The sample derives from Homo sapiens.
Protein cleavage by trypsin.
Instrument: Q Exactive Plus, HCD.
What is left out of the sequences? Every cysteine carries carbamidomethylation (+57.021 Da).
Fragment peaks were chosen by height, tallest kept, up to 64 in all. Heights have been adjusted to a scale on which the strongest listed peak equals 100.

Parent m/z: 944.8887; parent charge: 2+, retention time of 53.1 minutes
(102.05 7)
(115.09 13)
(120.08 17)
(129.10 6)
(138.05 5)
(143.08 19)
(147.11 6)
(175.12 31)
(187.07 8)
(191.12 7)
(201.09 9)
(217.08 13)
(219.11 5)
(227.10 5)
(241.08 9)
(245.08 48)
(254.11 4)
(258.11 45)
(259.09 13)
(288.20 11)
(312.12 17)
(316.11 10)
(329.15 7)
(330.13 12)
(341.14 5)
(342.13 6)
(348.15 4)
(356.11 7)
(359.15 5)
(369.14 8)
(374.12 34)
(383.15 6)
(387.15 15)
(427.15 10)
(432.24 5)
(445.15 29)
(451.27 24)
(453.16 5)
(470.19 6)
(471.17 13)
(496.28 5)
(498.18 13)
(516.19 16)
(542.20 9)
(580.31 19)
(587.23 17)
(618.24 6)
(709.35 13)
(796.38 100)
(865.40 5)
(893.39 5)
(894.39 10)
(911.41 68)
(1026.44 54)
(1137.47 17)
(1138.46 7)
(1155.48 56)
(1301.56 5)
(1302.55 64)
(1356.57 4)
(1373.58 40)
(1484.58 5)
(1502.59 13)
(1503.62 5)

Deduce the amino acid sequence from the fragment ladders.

The precursor at m/z 944.8887 with charge 2+ has a neutral mass of 1887.763 Da.

y series read C-terminus first; origin at water plus a proton (19.018):
y1 175.12: +156.10 = R
y2 288.20: +113.08 = L/I
y3 451.27: +163.07 = Y
y4 580.31: +129.04 = E
y5 709.35: +129.04 = E
y6 796.38: +87.03 = S
y7 911.41: +115.03 = tentatively D
y8 1026.44: +115.03 = D
y9 1155.48: +129.04 = E
y10 1302.55: +147.07 = F
y11 1373.58: +71.03 = A
Interval from the last y ion to the full peptide (MH+): 515.19 = a gap, not read here

b-ion ladder, read starting at the N-terminus, from a single proton (1.007):
b2 143.08: +142.07 = tentatively A + A
b3 258.11: +115.03 = D
b4 387.15: +129.04 = E
b5 516.19: +129.04 = E
b6 587.23: +71.04 = A

The steps fix <gap 142.07>DEEAFED<gap 115.03>SEEYLR, where a mass stands for residues that they leave open. Mass does not tell L from I, so L stands for either.

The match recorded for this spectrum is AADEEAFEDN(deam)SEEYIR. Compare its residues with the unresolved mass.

AA weighs 142.074, for the gap of 142.07.
N(deam) weighs 115.027, for the gap of 115.03.
Total: 1887.765 Da calculated, 1887.763 Da from the precursor.

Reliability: high, 99%
Identified fragments:
- y1, 175.12
- y2, 288.20
- y3, 451.27
- y4, 580.31
- y5, 709.35
- y6, 796.38
- y7, 911.41
- y8, 1026.44
- y9, 1155.48
- y10, 1302.55
- y11, 1373.58
- b2, 143.08
- b3, 258.11
- b4, 387.15
- b5, 516.19
- b6, 587.23
- y7-18, 893.39
- y7-17, 894.39
- y9-18, 1137.47
- y9-17, 1138.46
- y11-17, 1356.57
- b4-18, 369.14
- b5-18, 498.18
- a2, 115.09
- a4, 359.15
- int AD, 187.07
- int AF-28, 191.12
- int EA, 201.09
- int SE, 217.08
- int AF, 219.11
- int EE-18, 241.08
- int DE, 245.08
- int EE, 259.09
- int EEA-18, 312.12
- int ADE, 316.11
- int EEA, 330.13
- int EAF, 348.15
- int DEE-18, 356.11
- int DEE, 374.12
- int ADEE, 445.15
- immonium E, 102.05
- immonium F, 120.08